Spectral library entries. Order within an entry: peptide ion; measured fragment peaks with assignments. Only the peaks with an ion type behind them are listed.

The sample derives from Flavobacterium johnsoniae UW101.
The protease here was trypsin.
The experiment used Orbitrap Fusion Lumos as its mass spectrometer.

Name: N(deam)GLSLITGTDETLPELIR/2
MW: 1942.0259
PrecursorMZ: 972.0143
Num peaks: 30
173.054 4 b2
175.118 16 y1
201.122 6 LS internal
227.101 5 PE internal
258.143 7 a3
286.138 10 b3
288.201 5 y2
340.185 9 LPE internal
345.175 4 a4
355.159 43 b4-H2O
373.169 13 b4
401.284 10 y3
453.267 4 LPEL internal
458.258 12 a5
468.242 20 b5-H2O
486.253 11 b5
610.352 10 y5-NH3
627.379 43 y5
740.462 11 y6
841.508 16 y7
952.541 6 y8-H2O
1085.575 17 y9
1186.620 15 y10
1225.633 6 y11-H2O
1243.642 61 y11
1326.680 12 y12-H2O
1344.689 100 y12
1439.762 6 y13-H2O
1457.773 42 y13
1570.857 8 y14
Match confidence: 98%

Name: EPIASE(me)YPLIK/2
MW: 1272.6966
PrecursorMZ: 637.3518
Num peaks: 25
129.101 22 y1-H2O
130.085 14 y1-NH3
136.074 10 Y immonium
147.112 26 y1
157.132 7 IA-CO internal
183.148 25 PI-CO internal
185.127 9 IA internal
199.107 11 a2
209.091 44 b2-H2O
211.143 42 PI internal
213.086 8 SE(me)-H2O internal
231.096 8 SE(me) internal
260.195 25 y2
322.175 14 b3-H2O
324.227 17 PLI internal
374.205 12 YPL internal
393.211 14 b4-H2O
470.331 100 y4
491.211 9 SE(me)YP internal
633.394 28 y5
675.328 8 PIASE(me)Y internal
776.448 15 y6
863.482 55 y7
934.517 51 y8
1047.598 17 y9
Match confidence: 90%

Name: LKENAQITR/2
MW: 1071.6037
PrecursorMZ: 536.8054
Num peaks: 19
175.118 11 y1
225.159 2 b2-NH3
242.185 10 b2
259.140 2 y2-NH3
276.165 4 y2
353.216 2 b3-H2O
371.227 7 b3
389.249 4 y3
471.750 5 y8-NH3^2
480.264 38 y8^2
485.267 2 b4
517.305 9 y4
528.297 6 prec-NH3^2
588.343 10 y5
702.385 30 y6
813.415 10 y7-H2O
831.427 100 y7
942.498 4 y8-NH3
959.524 6 y8
Match confidence: 99%